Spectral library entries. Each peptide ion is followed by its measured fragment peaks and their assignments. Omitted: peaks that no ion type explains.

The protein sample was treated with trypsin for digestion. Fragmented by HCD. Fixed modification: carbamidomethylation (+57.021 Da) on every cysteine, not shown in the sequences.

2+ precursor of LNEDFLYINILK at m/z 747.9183
  (200.1399 21) a2
  (211.1082 40) b2-17
  (228.1345 100) b2
  (244.0938 40) int NE
  (260.1981 21) y2
  (357.1769 26) b3
  (359.1209 33) int NED
  (391.1980 39) int YIN
  (487.3251 48) y4
  (504.2832 40) int LYIN
  (600.4124 22) y5
  (602.2538 19) b5-17
  (763.4725 91) y6
  (876.5568 64) y7
  (1023.6218 33) y8
  (1138.6499 39) y9
  (1267.6859 44) y10
Certainty: firm